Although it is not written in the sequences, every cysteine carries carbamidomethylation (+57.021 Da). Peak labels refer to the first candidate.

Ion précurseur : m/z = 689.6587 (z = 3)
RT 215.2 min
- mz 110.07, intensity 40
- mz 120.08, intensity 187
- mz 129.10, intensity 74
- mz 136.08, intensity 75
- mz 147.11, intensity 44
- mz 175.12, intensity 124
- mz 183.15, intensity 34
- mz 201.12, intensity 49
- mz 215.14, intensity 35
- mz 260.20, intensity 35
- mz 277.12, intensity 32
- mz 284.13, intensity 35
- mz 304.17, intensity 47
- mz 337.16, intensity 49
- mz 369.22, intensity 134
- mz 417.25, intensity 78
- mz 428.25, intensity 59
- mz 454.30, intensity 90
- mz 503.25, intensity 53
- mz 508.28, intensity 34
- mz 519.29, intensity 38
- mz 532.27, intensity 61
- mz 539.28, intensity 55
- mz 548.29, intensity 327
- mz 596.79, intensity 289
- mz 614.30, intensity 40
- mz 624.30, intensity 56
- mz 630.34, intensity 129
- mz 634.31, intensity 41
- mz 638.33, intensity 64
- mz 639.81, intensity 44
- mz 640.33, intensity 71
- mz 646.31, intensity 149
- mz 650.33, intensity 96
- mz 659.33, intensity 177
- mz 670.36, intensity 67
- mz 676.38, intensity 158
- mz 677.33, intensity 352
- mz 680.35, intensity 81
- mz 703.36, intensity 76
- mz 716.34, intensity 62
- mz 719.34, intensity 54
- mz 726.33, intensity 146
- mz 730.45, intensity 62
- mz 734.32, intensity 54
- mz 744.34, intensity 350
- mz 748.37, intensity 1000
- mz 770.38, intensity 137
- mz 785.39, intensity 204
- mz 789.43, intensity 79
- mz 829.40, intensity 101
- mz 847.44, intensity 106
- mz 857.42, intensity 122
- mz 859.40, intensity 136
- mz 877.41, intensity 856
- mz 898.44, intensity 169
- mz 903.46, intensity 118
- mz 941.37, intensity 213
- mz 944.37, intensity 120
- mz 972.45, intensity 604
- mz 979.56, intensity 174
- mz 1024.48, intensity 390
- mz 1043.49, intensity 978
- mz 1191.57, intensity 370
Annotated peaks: 175.12: y1+ +R | 304.17: y2+ +E | 417.25: y3+ +L | 548.29: y4+ +M | 677.33: y5+ +E | 748.37: y6+ +A | 877.41: y7+ +E | 1024.48: y8+ +F | 744.34: b6+ | 857.42: b7+ +L | 972.45: b8+ +D | 1043.49: b9+ +A | 859.40: y7-H2O+ | 726.33: b6-H2O+ | 716.34: a6+ | 277.12: FE internal | 120.08: immonium F
Match: KLDEEELDAFEAEMLER
ID confidence: 99%
Calculated monoisotopic mass: 2065.9514 Da
Mass error: +1.4 ppm
Bonds covered: 11 of 16
Order taken from the database: K1-E6

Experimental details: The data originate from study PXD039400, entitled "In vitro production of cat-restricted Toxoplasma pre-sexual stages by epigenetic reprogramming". The study's record names Homo sapiens and Toxoplasma gondii RH. Sample details: strain: RH AP2XII-1 mAID / AP2XI-2 mAID; material: infected human foreskin fibroblast cells; genotype: AP2XII-1 and AP2XI-2 conditional double knockdown (auxin-inducible degron); treatment: indole-3-acetic acid (AP2 depletion); time: 48 h; medium: DMEM with 10% fetal bovine serum. Digestion of the proteins employed trypsin. Note that the instrument was Q Exactive HF.